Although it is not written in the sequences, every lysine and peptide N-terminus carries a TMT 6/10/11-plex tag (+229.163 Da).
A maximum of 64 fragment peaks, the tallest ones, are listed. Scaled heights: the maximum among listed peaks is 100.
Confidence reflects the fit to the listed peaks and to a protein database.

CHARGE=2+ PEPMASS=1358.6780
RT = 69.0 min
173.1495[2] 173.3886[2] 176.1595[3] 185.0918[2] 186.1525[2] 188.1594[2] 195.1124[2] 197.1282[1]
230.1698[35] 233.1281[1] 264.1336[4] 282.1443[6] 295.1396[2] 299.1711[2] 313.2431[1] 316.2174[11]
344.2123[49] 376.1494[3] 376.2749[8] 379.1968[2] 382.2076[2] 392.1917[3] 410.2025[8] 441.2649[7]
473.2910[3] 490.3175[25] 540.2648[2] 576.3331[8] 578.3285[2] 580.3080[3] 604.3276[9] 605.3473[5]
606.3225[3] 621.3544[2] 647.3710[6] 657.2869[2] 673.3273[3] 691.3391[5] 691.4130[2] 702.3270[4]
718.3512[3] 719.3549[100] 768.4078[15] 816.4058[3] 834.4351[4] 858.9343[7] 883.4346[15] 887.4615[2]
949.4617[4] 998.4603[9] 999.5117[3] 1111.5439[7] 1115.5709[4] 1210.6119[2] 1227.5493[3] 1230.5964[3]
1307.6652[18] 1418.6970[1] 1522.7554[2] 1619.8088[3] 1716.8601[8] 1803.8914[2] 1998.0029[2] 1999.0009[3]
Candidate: NPYDPPSPPSQPVIDDYDNK [confident, 99%]
Modifications: only the fixed ones
Precursor mass error: -0.7 ppm
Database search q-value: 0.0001
Precursor neutral mass: 2715.341 Da
Interpreted peaks: b4 719.3549 | b1 344.2123 | cleaved tag 230.1698 | y2 490.3175 | y9 1307.6652 | y5 883.4346 | y4 768.4078 | a1 316.2174 | b3 604.3276 | y6 998.4603 | a3 576.3331 | y1 376.2749 | y13 1716.8601 | int. PPSQ 410.2025 | y13^2+ 858.9343 | y7 1111.5439 | b2 441.2649 | int. PPS 282.1443 | y3 605.3473 | b4-NH3 702.3270 | int. PPS-H2O 264.1336 | int. PYD 376.1494 | y16^2+ 999.5117 | y12 1619.8088 | y16 13C 1999.0009 | int. PPSQPV 606.3225 | y2-NH3 473.2910 | b5 816.4058 | y11 1522.7554 | y16 1998.0029 | y14 1803.8914 | int. PS 185.0918 | y8 1210.6119 | int. PPSP 379.1968 | int. PP 195.1124 | int. PVIDD 540.2648 | int. PYDPPS 657.2869 | y10-NH3 1418.6970 | int. PV 197.1282

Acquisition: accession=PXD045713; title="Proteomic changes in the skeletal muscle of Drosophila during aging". The origin of the sample is Drosophila melanogaster. Protease for the digest: trypsin. MS2 spectra: HCD, acquired on Orbitrap Fusion.